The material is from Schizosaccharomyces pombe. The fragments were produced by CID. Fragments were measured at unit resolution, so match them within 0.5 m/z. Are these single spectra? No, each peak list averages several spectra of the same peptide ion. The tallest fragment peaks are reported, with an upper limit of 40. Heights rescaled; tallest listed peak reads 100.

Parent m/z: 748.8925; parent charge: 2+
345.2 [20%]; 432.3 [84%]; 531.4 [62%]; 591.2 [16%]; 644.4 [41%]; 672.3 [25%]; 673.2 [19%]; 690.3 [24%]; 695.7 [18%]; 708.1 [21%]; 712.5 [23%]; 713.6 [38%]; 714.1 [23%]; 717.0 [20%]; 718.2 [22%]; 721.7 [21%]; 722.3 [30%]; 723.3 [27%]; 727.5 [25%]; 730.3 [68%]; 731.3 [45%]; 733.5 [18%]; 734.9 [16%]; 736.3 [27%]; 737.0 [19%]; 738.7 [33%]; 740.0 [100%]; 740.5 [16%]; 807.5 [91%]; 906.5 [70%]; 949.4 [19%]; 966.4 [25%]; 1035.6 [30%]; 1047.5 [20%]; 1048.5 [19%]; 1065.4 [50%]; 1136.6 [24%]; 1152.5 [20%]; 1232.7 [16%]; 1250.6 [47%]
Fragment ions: 345.2 is y3 | 432.3 is y4 | 531.4 is y5 | 644.4 is y6 | 807.5 is y7 | 906.5 is y8 | 1035.6 is y9 | 1136.6 is y10 | 1250.6 is y11 | 591.2 is b5 | 690.3 is b6 | 966.4 is b8 | 1065.4 is b9 | 1152.5 is b10 | 1232.7 is y11-H2O | 672.3 is b6-H2O | 949.4 is b8-NH3 | 1047.5 is b9-H2O | 740.0 is precursor-H2O^2+
Call: M(+15.99)VNTEVYIVSAVR, 99%
Modifications: oxidation on M1 | Formula: C65H109N17O21S | Intensity explained: 59% | Backbone bonds with an ion: 9 of 12 | From protein: Acetyl-CoA acetyltransferase (erg10, Q9UQW6) | Protein positions: 1-13 | Residues the ladder does not order: M1-V2, A11-R13